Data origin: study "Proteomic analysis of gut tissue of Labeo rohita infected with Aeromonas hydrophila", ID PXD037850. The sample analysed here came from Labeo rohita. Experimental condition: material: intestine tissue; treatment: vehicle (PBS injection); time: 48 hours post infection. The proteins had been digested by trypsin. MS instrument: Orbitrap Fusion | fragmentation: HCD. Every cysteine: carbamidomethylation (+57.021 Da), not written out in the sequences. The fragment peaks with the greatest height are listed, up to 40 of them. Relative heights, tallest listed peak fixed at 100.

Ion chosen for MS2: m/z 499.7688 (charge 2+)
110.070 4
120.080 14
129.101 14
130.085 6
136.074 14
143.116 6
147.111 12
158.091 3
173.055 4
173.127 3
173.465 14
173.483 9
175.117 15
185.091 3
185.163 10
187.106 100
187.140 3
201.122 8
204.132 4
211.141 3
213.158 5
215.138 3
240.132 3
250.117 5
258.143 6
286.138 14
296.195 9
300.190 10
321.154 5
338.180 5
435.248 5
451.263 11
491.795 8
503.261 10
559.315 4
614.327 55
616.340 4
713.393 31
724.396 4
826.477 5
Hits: {"GDIVYIYR": "99%"}
Modified residues: none; Residues the ladder does not order: G1-D2
Fragment assignments:
y4: 614.33
y5: 713.39
y1: 175.12
immonium Y: 136.07
b3: 286.14
y3: 451.26
a3: 258.14
y2-NH3: 321.15
y6: 826.48
y2: 338.18
b2: 173.06
y1-NH3: 158.09